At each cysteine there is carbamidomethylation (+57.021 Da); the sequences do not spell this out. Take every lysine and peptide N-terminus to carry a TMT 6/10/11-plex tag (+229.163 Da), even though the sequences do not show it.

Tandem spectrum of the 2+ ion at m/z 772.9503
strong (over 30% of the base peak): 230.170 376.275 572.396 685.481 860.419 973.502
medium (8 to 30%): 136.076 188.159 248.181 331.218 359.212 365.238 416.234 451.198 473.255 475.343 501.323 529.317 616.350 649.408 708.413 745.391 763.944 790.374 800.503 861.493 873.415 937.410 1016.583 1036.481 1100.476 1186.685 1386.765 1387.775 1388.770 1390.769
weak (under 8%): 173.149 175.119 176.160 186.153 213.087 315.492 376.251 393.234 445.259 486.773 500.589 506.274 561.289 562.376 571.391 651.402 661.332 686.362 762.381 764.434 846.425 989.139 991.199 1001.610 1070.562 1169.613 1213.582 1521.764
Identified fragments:
ion	m/z
intact tag	230.170
a1	331.218
b1	359.212
y1	376.275
b2	416.234
y2	475.343
a3	501.323
b3	529.317
y3	572.396
b4	616.350
y4	685.481
b5	745.391
precursor-H2O^2	763.944
precursor-NH3^2	764.434
y5	800.503
b6	860.419
b7	973.502
y7	1016.583
b8	1070.562
b9	1169.613
y9	1186.685
Best match: EGISEDLPVK
Estimated confidence: almost certain, 99%
Modified residues: only the fixed ones
Formula: C63[13C]8H119N13[15N]2O22
Calculated mass: 1543.8863 Da
From protein: E3 ubiquitin-protein ligase MYCBP2 (MYCBP2, O75592)
Protein positions: 3380-3389
Protein's organism: Homo sapiens
Order taken from the database: none

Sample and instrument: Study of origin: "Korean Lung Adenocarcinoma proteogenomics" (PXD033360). This sample is of Homo sapiens origin. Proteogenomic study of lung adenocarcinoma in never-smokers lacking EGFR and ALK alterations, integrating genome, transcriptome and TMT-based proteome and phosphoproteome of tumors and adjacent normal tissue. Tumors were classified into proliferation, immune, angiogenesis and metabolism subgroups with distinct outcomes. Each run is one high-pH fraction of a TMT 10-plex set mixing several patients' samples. Conditions of this sample: material: lung tissue; clinical group: never-smoker lung adenocarcinoma without EGFR or ALK alteration; extract: tryptic peptides, high-pH reversed-phase fraction, global proteome; fraction: 23. The digest was prepared with trypsin. Peptides were fragmented with HCD and the spectra were recorded on Q Exactive.